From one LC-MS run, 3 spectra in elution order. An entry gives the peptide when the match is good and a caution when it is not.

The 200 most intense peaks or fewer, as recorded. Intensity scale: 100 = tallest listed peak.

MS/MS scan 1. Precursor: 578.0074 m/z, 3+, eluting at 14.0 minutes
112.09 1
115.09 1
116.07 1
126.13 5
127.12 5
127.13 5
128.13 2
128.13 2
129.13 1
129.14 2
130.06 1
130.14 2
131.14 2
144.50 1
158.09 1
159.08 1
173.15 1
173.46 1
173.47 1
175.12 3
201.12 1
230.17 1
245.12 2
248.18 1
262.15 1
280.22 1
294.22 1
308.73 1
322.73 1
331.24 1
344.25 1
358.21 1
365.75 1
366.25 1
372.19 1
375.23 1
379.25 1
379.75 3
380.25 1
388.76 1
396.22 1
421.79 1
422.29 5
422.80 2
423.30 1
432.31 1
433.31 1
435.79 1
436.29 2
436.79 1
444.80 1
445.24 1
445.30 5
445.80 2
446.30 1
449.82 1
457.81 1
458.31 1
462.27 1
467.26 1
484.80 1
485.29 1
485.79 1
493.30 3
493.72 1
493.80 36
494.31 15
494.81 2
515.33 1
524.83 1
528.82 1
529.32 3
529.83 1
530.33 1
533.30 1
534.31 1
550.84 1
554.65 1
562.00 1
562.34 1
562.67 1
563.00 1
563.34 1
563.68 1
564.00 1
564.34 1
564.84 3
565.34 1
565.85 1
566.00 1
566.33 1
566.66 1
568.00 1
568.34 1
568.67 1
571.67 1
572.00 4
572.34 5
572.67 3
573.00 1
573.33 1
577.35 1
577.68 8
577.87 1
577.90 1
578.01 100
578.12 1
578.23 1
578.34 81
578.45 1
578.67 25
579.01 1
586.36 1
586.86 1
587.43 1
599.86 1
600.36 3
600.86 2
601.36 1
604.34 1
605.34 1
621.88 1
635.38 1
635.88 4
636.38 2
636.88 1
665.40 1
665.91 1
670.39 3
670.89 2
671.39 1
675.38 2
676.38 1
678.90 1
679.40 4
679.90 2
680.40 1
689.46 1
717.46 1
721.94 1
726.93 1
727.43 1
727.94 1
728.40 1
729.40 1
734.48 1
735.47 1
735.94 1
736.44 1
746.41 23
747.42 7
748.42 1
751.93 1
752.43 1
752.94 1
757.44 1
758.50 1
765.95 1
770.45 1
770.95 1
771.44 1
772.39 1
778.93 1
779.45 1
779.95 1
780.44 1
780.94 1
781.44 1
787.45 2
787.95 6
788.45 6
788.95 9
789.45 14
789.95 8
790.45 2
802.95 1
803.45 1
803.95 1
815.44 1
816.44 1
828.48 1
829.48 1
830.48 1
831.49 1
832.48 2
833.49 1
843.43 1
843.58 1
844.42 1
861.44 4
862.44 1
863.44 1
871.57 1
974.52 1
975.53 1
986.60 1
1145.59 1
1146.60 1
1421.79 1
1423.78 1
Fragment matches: y1 +R at 175.12, y2 +S at 262.15, y3 +L at 375.23, y4 +S at 462.27, y5 +A at 533.30, y6 +A at 604.34, y7 +A at 675.38, y8 +A at 746.41, y9 +N(deam) at 861.44, y10 +L at 974.52, y12 +GN at 1145.59, b1 +(tmt)-K(tmt) at 587.43, b1++ at 294.22, b2++ +G at 322.73, b3 +N at 758.50, b3++ at 379.75, b4 +L at 871.57, b4++ at 436.29, b5 +N(deam) at 986.60, b5++ at 493.80, b6++ +A at 529.32, b7++ +A at 564.84, b8++ +A at 600.36, b9++ +A at 635.88, b10++ +S at 679.40, b11++ +L at 735.94, b12++ +S at 779.45, y1-NH3 at 158.09, y2-NH3 at 245.12, y3-NH3 at 358.21, y4-NH3 at 445.24, y8-H2O at 728.40, y9-H2O at 843.43, y9-NH3 at 844.42, b5-H2O++ at 484.80, b5-NH3++ at 485.29, b10-H2O++ at 670.39, b11-H2O++ at 726.93, b12-H2O++ at 770.45, a4 at 843.58, precursor-H2O+++ at 572.00, precursor-NH3+++ at 572.34, precursor+++ at 578.01, int AS at 159.08, int SL at 201.12, imm R-NH3 at 112.09, intact tag at 230.17, tag reporter at 126.13, tag reporter at 127.12, tag reporter at 127.13, tag reporter at 128.13, tag reporter at 128.13, tag reporter at 129.13, tag reporter at 129.14, tag reporter at 130.14, tag reporter at 131.14, b3++ isotope at 380.25, b4++ isotope at 436.79, b5-NH3++ isotope at 485.79, b5++ isotope at 494.31, b5++ 2nd isotope at 494.81, b6++ isotope at 529.83, b6++ 2nd isotope at 530.33, y5 isotope at 534.31, b7++ isotope at 565.34, b7++ 2nd isotope at 565.85, precursor-NH3+++ isotope at 572.67, precursor-NH3+++ 2nd isotope at 573.00, precursor-NH3+++ 3rd isotope at 573.33, precursor+++ isotope at 578.34, precursor+++ 2nd isotope at 578.67, precursor+++ 3rd isotope at 579.01, b8++ isotope at 600.86, b8++ 2nd isotope at 601.36, y6 isotope at 605.34, b9++ isotope at 636.38, b9++ 2nd isotope at 636.88, b10-H2O++ isotope at 670.89, b10-H2O++ 2nd isotope at 671.39, y7 isotope at 676.38, b10++ isotope at 679.90, b10++ 2nd isotope at 680.40, b11-H2O++ isotope at 727.43, b11-H2O++ 2nd isotope at 727.94, b11++ isotope at 736.44, y8 isotope at 747.42, y8 2nd isotope at 748.42, b12-H2O++ isotope at 770.95, b12++ isotope at 779.95, y9 isotope at 862.44, y9 2nd isotope at 863.44, y10 isotope at 975.53, y12 isotope at 1146.60
Peptide call: (tmt)-K(tmt)GNLN(deam)AAAASLSR
Est. probability: 99%
Competing matches: -

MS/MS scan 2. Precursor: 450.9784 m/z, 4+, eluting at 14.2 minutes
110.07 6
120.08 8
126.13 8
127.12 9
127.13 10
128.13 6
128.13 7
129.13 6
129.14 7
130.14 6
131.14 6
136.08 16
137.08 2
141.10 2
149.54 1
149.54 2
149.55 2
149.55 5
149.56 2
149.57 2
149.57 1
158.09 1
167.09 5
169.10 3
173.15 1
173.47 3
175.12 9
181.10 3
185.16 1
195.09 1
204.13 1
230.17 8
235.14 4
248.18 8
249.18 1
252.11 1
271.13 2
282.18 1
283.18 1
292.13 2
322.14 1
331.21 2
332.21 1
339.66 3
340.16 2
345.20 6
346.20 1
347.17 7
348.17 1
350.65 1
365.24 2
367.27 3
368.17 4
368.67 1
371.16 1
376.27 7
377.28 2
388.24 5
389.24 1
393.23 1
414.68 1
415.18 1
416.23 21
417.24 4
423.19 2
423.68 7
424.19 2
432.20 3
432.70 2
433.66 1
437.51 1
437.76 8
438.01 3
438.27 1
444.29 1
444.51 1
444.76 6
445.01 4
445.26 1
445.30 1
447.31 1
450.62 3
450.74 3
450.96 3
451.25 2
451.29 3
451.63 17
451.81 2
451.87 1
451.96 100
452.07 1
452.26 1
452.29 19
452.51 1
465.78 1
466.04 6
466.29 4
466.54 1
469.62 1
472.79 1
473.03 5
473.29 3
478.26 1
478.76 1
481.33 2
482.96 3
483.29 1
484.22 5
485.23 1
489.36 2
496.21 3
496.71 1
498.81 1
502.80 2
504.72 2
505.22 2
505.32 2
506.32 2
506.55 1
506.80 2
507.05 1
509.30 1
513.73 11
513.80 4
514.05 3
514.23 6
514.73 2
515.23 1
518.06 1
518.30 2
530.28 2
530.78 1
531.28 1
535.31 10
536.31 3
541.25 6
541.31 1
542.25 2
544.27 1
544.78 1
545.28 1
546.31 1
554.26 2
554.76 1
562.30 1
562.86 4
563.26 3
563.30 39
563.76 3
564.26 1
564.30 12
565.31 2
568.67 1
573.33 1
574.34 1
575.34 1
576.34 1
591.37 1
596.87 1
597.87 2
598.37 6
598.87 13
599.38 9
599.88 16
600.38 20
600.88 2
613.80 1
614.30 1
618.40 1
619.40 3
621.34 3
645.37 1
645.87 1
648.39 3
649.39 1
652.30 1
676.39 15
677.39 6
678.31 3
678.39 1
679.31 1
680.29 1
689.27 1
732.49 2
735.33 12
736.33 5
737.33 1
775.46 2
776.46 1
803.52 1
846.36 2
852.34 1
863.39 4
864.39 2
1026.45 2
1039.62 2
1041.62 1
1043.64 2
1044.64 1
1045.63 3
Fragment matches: y1 +R at 175.12, y3 +GD at 347.17, y4 +H(cam) at 541.25, y4++ at 271.13, y5 +H at 678.31, y5++ at 339.66, y6 +G at 735.33, y6++ at 368.17, y7 +Q at 863.39, y7++ at 432.20, y8 +Y at 1026.45, y8++ at 513.73, y9++ +V at 563.26, b1 +(tmt)-D at 345.20, b2 +A at 416.23, b3 +F at 563.30, b4 +I at 676.39, b5 +V at 775.46, y1-NH3 at 158.09, y7-NH3 at 846.36, y7-H2O++ at 423.19, y7-NH3++ at 423.68, y8-H2O++ at 504.72, y9-H2O++ at 554.26, a2 at 388.24, a3 at 535.31, a4 at 648.39, int GH-CO at 167.09, int GH at 195.09, int H(cam)G at 252.11, int YQ at 292.13, imm H at 110.07, imm F at 120.08, imm Y at 136.08, intact tag at 230.17, tag reporter at 126.13, tag reporter at 127.12, tag reporter at 127.13, tag reporter at 128.13, tag reporter at 128.13, tag reporter at 129.13, tag reporter at 129.14, tag reporter at 130.14, tag reporter at 131.14, imm Y isotope at 137.08, y5++ isotope at 340.16, b1 isotope at 346.20, y3 isotope at 348.17, y6++ isotope at 368.67, a2 isotope at 389.24, b2 isotope at 417.24, y7-NH3++ isotope at 424.19, y7++ isotope at 432.70, y8-H2O++ isotope at 505.22, y8++ isotope at 514.23, y8++ 2nd isotope at 514.73, y8++ 3rd isotope at 515.23, a3 isotope at 536.31, y4 isotope at 542.25, y9-H2O++ isotope at 554.76, y9++ isotope at 563.76, y9++ 2nd isotope at 564.26, b3 isotope at 564.30, b3 2nd isotope at 565.31, a4 isotope at 649.39, b4 isotope at 677.39, b4 2nd isotope at 678.39, y5 isotope at 679.31, y6 isotope at 736.33, y6 2nd isotope at 737.33, b5 isotope at 776.46, y7 isotope at 864.39
Peptide call: (tmt)-DAFIVYQGHH(cam)GDR
Est. probability: 60%
Competing matches: (tmt)-DAFIVYQGH(cam)HGDR (10%); something unlisted (30%)
Too few site-determining ions to place the modification firmly.

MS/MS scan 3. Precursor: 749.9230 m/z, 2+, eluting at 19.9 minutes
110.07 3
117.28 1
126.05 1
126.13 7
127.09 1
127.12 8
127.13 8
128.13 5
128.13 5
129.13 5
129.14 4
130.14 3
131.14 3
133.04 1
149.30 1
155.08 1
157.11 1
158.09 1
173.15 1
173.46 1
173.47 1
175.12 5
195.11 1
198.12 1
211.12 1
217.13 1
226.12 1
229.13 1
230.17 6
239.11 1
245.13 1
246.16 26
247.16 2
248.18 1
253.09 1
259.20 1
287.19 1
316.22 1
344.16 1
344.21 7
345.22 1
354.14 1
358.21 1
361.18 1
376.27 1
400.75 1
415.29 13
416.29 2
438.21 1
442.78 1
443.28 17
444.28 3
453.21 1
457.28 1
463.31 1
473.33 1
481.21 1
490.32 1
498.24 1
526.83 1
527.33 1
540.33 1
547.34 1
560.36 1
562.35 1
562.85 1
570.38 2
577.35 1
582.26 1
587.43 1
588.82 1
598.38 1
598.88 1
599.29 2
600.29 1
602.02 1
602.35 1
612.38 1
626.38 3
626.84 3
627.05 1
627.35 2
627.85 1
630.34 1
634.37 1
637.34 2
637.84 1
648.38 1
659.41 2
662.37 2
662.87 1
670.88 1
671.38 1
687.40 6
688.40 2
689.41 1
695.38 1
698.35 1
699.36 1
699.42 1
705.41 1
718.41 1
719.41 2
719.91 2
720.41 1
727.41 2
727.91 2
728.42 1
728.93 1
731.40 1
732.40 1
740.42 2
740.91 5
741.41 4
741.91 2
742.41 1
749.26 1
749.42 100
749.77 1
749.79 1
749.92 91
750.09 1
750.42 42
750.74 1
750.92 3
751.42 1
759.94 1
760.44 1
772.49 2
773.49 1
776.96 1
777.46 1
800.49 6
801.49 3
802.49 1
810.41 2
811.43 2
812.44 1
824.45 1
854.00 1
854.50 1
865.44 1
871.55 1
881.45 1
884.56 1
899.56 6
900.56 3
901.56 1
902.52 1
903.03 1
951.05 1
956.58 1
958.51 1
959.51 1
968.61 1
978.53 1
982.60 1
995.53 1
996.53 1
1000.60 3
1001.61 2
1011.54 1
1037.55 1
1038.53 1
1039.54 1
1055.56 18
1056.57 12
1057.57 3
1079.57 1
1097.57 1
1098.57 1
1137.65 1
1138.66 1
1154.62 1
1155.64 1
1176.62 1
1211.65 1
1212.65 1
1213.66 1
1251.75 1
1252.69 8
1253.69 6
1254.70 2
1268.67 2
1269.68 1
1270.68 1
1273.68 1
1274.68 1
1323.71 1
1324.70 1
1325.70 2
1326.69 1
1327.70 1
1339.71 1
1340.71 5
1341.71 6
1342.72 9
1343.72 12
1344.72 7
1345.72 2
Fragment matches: y1 +R at 175.12, y2 +A at 246.16, y3 +D at 361.18, y4 +H at 498.24, y5 +T at 599.29, y6 +V at 698.35, y8 +FL at 958.51, y9 +P at 1055.56, y10 +V at 1154.62, y11 +G at 1211.65, b1 +(tmt)-G at 287.19, b2 +G at 344.21, b3 +V at 443.28, b4 +P at 540.33, b5 +F at 687.40, b6 +L at 800.49, b7 +V at 899.56, b8 +T at 1000.60, b9 +H at 1137.65, b10 +D at 1252.69, b10++ at 626.84, b11++ +A at 662.37, y1-H2O at 157.11, y1-NH3 at 158.09, y2-NH3 at 229.13, y3-NH3 at 344.16, y4-NH3 at 481.21, y5-NH3 at 582.26, y9-H2O at 1037.55, y9-NH3 at 1038.53, b8-H2O at 982.60, a1 at 259.20, a2 at 316.22, a3 at 415.29, a5 at 659.41, a6 at 772.49, a7 at 871.55, precursor-H2O++ at 740.42, precursor-NH3++ at 740.91, precursor++ at 749.42, int TH-CO at 211.12, int PF-CO at 217.13, int TH at 239.11, int PF at 245.13, int HD at 253.09, int THD at 354.14, int PFL at 358.21, int VTHD at 453.21, int VPFL at 457.28, int PFLVTH at 695.38, imm H at 110.07, intact tag at 230.17, tag reporter at 126.13, tag reporter at 127.12, tag reporter at 127.13, tag reporter at 128.13, tag reporter at 128.13, tag reporter at 129.13, tag reporter at 129.14, tag reporter at 130.14, tag reporter at 131.14, y2 isotope at 247.16, b2 isotope at 345.22, a3 isotope at 416.29, b3 isotope at 444.28, y5 isotope at 600.29, b11++ isotope at 662.87, b5 isotope at 688.40, b5 2nd isotope at 689.41, y6 isotope at 699.36, precursor-NH3++ isotope at 741.41, precursor-NH3++ 2nd isotope at 741.91, precursor-NH3++ 3rd isotope at 742.41, precursor++ isotope at 749.92, precursor++ 2nd isotope at 750.42, precursor++ 3rd isotope at 750.92, a6 isotope at 773.49, b6 isotope at 801.49, b6 2nd isotope at 802.49, b7 isotope at 900.56, b7 2nd isotope at 901.56, y8 isotope at 959.51, b8 isotope at 1001.61, y9-NH3 isotope at 1039.54, y9 isotope at 1056.57, y9 2nd isotope at 1057.57, b9 isotope at 1138.66, y11 isotope at 1212.65, y11 2nd isotope at 1213.66, b10 isotope at 1253.69, b10 2nd isotope at 1254.70
Peptide call: (tmt)-GGVPFLVTHDAR selected as M+1
Est. probability: 99%
Competing matches: -

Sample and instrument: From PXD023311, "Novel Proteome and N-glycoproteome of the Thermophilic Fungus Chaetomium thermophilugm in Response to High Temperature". Sample source (organism): Thermochaetoides thermophila. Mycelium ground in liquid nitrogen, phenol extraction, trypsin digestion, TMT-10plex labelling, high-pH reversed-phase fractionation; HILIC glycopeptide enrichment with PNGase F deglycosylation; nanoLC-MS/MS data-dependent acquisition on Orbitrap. The sample: strain: CGMCC 3.17990; material: mycelium; medium: CCM medium; time: 3 days growth; temperature: 30, 50 and 55 °C mixed in one TMT set; fraction: 16. The protease used was trypsin. Instrument: Q Exactive Plus, HCD.